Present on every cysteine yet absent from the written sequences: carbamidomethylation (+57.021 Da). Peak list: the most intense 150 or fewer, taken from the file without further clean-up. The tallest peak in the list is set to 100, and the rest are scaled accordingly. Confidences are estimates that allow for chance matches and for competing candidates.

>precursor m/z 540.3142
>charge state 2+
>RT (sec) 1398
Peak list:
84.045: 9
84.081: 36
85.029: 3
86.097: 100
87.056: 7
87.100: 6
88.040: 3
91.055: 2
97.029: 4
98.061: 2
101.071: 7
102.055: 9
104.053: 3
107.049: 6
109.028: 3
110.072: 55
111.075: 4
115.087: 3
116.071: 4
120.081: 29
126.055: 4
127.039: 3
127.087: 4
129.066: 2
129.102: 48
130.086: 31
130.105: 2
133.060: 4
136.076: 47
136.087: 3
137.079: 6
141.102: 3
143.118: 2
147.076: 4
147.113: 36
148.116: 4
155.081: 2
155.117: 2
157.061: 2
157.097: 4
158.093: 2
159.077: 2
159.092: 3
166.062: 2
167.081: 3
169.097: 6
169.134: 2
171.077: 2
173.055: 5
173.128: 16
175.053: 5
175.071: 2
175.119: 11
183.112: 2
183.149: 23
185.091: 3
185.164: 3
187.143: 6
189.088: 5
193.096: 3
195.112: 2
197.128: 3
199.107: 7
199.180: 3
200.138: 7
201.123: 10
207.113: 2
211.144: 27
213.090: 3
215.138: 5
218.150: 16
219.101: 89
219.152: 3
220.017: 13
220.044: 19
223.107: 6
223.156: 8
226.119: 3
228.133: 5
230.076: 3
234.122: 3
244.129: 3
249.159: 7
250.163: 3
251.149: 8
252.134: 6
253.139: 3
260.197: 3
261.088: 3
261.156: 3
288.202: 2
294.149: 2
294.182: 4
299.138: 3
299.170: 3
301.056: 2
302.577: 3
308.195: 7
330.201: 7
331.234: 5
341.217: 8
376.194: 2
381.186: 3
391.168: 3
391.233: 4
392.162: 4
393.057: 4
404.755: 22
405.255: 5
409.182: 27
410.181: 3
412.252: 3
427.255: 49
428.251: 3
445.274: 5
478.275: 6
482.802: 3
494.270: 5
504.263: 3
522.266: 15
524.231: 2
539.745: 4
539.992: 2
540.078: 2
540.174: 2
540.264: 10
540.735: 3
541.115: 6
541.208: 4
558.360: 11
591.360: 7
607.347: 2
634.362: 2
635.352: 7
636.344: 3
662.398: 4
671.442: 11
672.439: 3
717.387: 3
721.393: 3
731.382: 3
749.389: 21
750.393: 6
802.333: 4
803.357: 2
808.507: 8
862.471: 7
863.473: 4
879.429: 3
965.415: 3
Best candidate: DGVHIINLAK
Est. probability: 99%
Lower-ranked matches: none
Calculated monoisotopic mass: 1078.6135 Da
Precursor error: +0.3 ppm
Cleavages seen: 9 of 9
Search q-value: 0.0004
Protein: Small ribosomal subunit protein uS2 (RPS2, Q8IJD4)
Location: 43-52
Protein's organism: Plasmodium falciparum
Neutral mass: 1078.614 Da
Peaks accounted for: y1 at 147.113, y2 at 218.150, y3 at 331.234, y4 at 445.274, y5 at 558.360, y6 at 671.442, y7 at 808.507, y7²⁺ at 404.755, y9²⁺ at 482.802, b2 at 173.055, b4 at 409.182, b5 at 522.266, b6 at 635.352, b7 at 749.389, b8 at 862.471, y1-H2O at 129.102, y1-NH3 at 130.086, y2-H2O at 200.138, y2-NH3 at 201.123, y4-NH3 at 428.251, b4-H2O at 391.168, b5-H2O at 504.263, b7-H2O at 731.382, a1 at 88.040, a3 at 244.129, a4 at 381.186, a5 at 494.270, a7 at 721.393, int NLA at 299.170, int IIN at 341.217, int INLA at 412.252, int HIIN at 478.275, imm K-NH3 at 84.081, imm L/I at 86.097, imm N at 87.056, imm H at 110.072, imm L/I+i at 87.100, imm H+i at 111.075, y1-H2O+i at 130.105, y1+i at 148.116, y2+i at 219.152, y7²⁺+i at 405.255, b7+i at 750.393, b8+i at 863.473

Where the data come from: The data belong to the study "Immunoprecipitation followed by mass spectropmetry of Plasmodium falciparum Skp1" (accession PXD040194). This sample is of Plasmodium falciparum 3D7 origin. Protein digestion was performed with trypsin. Instrument = Q Exactive HF; fragmentation = HCD.